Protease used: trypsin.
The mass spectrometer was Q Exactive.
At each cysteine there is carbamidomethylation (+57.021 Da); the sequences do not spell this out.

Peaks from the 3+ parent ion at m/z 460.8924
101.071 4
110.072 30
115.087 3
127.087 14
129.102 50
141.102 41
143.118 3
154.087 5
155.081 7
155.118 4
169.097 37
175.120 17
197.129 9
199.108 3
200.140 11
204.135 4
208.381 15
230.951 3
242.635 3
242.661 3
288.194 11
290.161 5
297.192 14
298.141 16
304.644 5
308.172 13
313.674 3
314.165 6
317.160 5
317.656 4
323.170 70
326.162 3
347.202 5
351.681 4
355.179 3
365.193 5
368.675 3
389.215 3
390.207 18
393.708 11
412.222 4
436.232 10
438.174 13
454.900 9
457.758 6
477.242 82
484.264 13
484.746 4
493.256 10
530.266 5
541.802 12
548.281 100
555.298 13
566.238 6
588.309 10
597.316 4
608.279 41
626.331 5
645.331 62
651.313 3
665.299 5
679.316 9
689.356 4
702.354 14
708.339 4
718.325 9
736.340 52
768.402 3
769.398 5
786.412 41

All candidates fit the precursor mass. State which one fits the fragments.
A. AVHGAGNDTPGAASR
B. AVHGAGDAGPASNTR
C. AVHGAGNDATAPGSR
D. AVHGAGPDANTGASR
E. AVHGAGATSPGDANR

Answer: B
Looking at matched b and y ions, we get 5 for A, 17 for B, 6 for C, 6 for D and 5 for E.

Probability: 0.99
Annotation: 175.120 -> y(1) +R | 390.207 -> y(3) +NT | 477.242 -> y(4) +S | 548.281 -> y(5) +A | 645.331 -> y(6) +P | 323.170 -> y(6)(2+) | 702.354 -> y(7) +G | 351.681 -> y(7)(2+) | 308.172 -> b(3) +AVH | 365.193 -> b(4) +G | 436.232 -> b(5) +A | 493.256 -> b(6) +G | 608.279 -> b(7) +D | 304.644 -> b(7)(2+) | 679.316 -> b(8) +A | 736.340 -> b(9) +G | 368.675 -> b(9)(2+) | 530.266 -> y(5)-18 | 314.165 -> y(6)-18(2+) | 290.161 -> b(3)-18 | 718.325 -> b(9)-18 | 143.118 -> a(2) | 708.339 -> a(9) | 127.087 -> internal-GP-28 | 141.102 -> internal-PA-28 | 155.081 -> internal-GP | 169.097 -> internal-PA | 110.072 -> immonium H